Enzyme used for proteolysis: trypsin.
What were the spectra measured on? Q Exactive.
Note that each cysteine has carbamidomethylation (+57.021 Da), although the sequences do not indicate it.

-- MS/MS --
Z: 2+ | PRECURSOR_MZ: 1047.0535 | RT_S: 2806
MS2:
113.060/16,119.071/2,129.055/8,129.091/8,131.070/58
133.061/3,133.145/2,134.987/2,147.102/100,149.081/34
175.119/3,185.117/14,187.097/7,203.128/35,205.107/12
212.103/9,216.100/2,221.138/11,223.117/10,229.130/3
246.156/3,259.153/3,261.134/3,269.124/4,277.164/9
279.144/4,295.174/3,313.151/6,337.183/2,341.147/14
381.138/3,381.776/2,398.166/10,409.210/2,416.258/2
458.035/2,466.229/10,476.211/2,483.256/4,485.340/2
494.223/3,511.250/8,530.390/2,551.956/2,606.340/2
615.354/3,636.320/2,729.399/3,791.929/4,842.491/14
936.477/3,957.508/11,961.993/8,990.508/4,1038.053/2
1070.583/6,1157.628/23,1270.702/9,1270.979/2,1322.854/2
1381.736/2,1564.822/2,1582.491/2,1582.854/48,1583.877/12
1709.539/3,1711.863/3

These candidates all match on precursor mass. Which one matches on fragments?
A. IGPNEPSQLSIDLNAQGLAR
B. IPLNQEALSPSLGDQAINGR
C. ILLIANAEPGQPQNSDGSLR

Pick A, IGPNEPSQLSIDLNAQGLAR.

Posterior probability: 0.99
Peak identities: y(1) at 175.12 | y(2)-NH3 at 229.13 | y(2) at 246.16 | internal GPN at 269.12 | internal PSQ at 313.15 | internal PNE at 341.15 | internal GPNE at 398.17 | y(4) at 416.26 | a(5) at 483.26 | b(5)-NH3 at 494.22 | b(5) at 511.25 | y(6) at 615.35 | y(7) at 729.40 | y(15)++ at 791.93 | y(8) at 842.49 | b(9) at 936.48 | y(9) at 957.51 | y(18)++ at 961.99 | y(19)++ at 990.51 | precursor-H2O++ at 1038.05 | y(10) at 1070.58 | y(11) at 1157.63 | y(12) at 1270.70 | y(13)-NH3 at 1381.74 | y(15) at 1582.85